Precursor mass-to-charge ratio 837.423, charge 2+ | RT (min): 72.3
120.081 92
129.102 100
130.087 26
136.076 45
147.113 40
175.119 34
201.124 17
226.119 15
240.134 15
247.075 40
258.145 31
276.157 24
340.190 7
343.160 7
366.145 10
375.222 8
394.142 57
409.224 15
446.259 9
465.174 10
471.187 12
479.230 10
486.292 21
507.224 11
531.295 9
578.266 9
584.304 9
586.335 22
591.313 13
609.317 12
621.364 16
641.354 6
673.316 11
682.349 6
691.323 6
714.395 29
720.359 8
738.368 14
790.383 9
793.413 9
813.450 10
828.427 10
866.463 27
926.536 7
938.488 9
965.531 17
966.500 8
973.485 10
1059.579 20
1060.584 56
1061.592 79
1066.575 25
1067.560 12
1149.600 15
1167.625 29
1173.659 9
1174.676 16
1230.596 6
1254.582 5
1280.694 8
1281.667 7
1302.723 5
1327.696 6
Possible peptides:
  MDFLTTVKEYAVEK - near certain, 99%
PTMs: none | Chemical formula: C76H120N16O24S | Calculated mass: 1672.8382 Da | Matched intensity: 59% | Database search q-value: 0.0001 | From protein: Serine-protein kinase ATM (Atm, Q62388) | Residues: 659-672 | Taxon: Mus musculus | Observed mass: 1672.831 Da | Order not fixed by the main ion series: M1-D2
Peak identities: imm(F) (120.081) | y(1)-H2O (129.102) | y(1)-NH3 (130.087) | imm(Y) (136.076) | y(1) (147.113) | internal TV (201.124) | b(2) (247.075) | y(2)-H2O (258.145) | y(2) (276.157) | a(3) (366.145) | y(3) (375.222) | b(3) (394.142) | y(4) (446.259) | a(4) (479.230) | b(4) (507.224) | y(5)-H2O (591.313) | y(5) (609.317) | y(12)(2+) (714.395) | y(6)-H2O (720.359) | y(6) (738.368) | b(7)-H2O (790.383) | precursor-H2O(2+) (828.427) | y(7) (866.463) | y(8) (965.531) | y(9) (1066.575) | y(10)-H2O (1149.600) | y(10) (1167.625) | y(11) (1280.694)

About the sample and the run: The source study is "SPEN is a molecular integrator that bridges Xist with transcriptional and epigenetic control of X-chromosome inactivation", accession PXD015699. Taxonomy: Mus musculus. Sample conditions: material: nuclear extract; extract: GFP-trap immunoprecipitate. Proteins were proteolysed with trypsin. Acquisition: HCD on Q Exactive HF-X.